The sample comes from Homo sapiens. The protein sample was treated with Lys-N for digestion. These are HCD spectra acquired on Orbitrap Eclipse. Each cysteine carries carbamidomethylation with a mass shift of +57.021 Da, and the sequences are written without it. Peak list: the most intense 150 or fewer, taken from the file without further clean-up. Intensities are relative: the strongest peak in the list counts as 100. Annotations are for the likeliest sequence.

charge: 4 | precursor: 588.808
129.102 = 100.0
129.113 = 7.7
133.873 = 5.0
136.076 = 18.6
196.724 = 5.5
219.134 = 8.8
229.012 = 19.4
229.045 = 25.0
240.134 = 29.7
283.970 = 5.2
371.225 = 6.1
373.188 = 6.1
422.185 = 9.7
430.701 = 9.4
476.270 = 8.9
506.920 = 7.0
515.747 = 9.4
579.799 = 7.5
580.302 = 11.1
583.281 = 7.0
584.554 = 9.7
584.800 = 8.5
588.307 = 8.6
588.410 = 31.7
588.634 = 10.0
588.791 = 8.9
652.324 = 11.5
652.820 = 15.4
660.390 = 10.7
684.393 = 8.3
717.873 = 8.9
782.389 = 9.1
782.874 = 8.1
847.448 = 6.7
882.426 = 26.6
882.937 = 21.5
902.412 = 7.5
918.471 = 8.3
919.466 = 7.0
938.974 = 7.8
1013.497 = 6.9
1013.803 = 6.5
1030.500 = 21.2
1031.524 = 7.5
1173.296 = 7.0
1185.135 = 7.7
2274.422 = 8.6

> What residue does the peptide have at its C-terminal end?
Serine, i.e. S.

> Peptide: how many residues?
20 residues.

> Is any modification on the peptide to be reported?
Yes, it is modified: deamidation on N7.

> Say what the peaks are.
immonium R: 129.113
immonium Y: 136.076
y2: 219.134
internal IEK: 371.225
b6^2: 373.188
b7-NH3^2: 422.185
b7^2: 430.701
y4: 476.270
b9^2: 515.747
b10^2: 579.799
precursor-NH3^4: 584.554
precursor-NH3^4+i: 584.800
b11-H2O^2: 652.324
b11-NH3^2: 652.820
y6: 660.390
b12^2: 717.873
b13^2: 782.389
b15^2: 882.426
y8: 918.471
b16^2: 938.974
b9: 1030.500

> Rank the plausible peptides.
KAMREEN[Deamidated]GLKYIEEAIEKLS (98%)

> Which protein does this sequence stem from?
Glutamine synthetase (GLUL, P15104), residues 259 to 278.

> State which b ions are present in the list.
b6, b7, b9, b10, b12, b13, b15 and b16.

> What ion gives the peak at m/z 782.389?
Identity of m/z 782.389: b13^2 - the first 13 residues (KAMREENGLKYIE), charge 2+.

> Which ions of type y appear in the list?
y2, y4, y6 and y8.